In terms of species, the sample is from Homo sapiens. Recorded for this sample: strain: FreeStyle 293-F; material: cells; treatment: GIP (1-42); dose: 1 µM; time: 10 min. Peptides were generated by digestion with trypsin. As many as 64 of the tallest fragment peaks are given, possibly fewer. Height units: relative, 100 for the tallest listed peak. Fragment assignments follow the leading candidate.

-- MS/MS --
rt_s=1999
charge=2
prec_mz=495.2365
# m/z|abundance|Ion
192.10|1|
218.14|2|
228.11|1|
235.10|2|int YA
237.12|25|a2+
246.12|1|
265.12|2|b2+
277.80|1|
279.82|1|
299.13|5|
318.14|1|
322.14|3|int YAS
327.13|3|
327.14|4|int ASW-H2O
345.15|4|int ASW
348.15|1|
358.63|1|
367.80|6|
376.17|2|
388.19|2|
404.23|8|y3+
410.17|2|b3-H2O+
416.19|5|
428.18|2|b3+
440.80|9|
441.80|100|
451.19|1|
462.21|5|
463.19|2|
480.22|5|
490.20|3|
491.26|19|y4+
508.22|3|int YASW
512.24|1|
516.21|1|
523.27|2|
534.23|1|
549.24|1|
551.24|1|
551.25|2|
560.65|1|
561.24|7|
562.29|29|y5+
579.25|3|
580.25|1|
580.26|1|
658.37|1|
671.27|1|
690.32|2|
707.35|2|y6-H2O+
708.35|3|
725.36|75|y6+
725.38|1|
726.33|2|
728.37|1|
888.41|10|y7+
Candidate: TYYASWAK [99%]
Modified residues: none
Formula: C48H64N10O13
Precursor error: -7.1 ppm
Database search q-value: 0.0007
Cleavage: one end was not made by the enzyme